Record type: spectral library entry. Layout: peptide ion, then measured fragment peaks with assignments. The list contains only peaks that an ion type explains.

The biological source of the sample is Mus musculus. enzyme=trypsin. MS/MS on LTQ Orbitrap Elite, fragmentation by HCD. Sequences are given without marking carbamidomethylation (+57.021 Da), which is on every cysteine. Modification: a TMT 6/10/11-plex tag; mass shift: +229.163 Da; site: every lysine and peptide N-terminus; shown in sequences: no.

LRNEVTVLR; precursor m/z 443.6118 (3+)
1) 102.055(3) <E immonium>
2) 112.087(7) <R-NH3 immonium>
3) 157.108(3) <y1-H2O>
4) 158.092(20) <y1-NH3>
5) 175.119(100) <y1>
6) 230.170(47) <cleaved tag>
7) 250.181(4) <b2^2>
8) 271.177(9) <y2-NH3>
9) 288.202(5) <y2>
10) 307.202(3) <b3^2>
11) 315.260(4) <a1>
12) 343.254(8) <b1>
13) 371.724(13) <b4^2>
14) 387.273(3) <y3>
15) 421.258(6) <b5^2>
16) 462.776(5) <b6-H2O^2>
17) 471.781(6) <b6^2>
18) 482.328(4) <b2-NH3>
19) 488.320(16) <y4>
20) 521.316(2) <b7^2>
21) 587.385(6) <y5>
22) 596.378(6) <b3-NH3>
23) 725.415(6) <b4-NH3>
24) 830.472(3) <y7>
25) 925.538(2) <b6-NH3>
26) 942.548(2) <b6>
How sure: firm, 99%

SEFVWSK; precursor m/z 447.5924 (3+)
1) 120.081(23) <F immonium>
2) 159.092(100) <W immonium>
3) 230.170(53) <cleaved tag>
4) 316.683(7) <y3-NH3^2>
5) 317.202(13) <b1>
6) 376.274(42) <y1>
7) 418.249(33) <a2>
8) 445.295(7) <y2-H2O>
9) 463.308(82) <y2>
10) 565.318(55) <a3>
11) 593.312(74) <b3>
12) 649.386(15) <y3>
13) 664.387(9) <a4>
14) 692.374(10) <b4>
How sure: good, 95%

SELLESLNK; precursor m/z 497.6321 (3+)
1) 102.055(4) <E immonium>
2) 230.171(53) <cleaved tag>
3) 317.197(6) <b1>
4) 376.277(52) <y1>
5) 418.249(12) <a2>
6) 446.244(49) <b2>
7) 473.291(11) <y2-NH3>
8) 490.318(59) <y2>
9) 531.334(19) <a3>
10) 559.329(100) <b3>
11) 603.400(11) <y3>
12) 644.417(7) <a4>
13) 672.413(39) <b4>
14) 690.439(8) <y4>
15) 801.462(20) <b5>
16) 870.470(10) <b6-H2O>
How sure: firm, 99%